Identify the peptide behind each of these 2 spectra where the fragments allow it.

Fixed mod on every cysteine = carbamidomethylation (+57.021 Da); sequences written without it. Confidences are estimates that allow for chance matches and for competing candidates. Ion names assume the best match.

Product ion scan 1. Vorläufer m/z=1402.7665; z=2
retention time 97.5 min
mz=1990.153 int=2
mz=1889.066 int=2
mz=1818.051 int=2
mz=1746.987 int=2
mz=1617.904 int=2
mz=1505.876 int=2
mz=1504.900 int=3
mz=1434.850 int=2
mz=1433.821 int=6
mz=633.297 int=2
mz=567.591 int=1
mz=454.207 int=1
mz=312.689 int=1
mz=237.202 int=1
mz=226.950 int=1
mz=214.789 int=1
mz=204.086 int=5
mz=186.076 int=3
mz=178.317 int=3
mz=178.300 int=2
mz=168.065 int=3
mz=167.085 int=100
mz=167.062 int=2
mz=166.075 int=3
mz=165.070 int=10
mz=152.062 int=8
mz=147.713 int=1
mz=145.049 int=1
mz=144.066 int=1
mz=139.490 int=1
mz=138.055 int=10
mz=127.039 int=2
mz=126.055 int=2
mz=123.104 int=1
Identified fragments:
| m/z | ion |
|---|---|
| 1433.821 | y_12 |
| 1504.900 | y_13 |
| 1746.987 | y_15 |
| 1818.051 | y_16 |
| 1889.066 | y_17 |
| 1990.153 | y_18 |
| 454.207 | b_5 |
Peptide matches:
1. GPNNATLFTAAEIAPFVEILLTNLFK 90%
Formula: C132H206N30O37; Bonds covered: 7 of 25; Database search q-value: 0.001; Protein: Exportin-2 (CSE1L, P55060)

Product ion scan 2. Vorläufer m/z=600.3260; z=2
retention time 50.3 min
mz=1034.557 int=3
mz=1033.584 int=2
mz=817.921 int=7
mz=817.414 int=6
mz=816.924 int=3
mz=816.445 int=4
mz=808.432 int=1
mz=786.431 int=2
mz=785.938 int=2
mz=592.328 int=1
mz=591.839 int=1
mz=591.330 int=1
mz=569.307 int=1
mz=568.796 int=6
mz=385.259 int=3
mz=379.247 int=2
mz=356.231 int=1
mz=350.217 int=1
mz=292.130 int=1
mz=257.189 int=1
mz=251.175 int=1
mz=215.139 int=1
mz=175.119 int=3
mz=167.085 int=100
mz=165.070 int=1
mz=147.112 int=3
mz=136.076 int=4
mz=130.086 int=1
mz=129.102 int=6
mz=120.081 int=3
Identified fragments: no assignments
Peptide matches: no confident match

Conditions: Sample: Homo sapiens. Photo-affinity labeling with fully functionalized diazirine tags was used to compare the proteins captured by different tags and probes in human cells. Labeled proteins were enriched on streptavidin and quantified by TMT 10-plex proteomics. Digestion enzyme: trypsin. The spectra come from Orbitrap Fusion Lumos, and fragmentation was by HCD.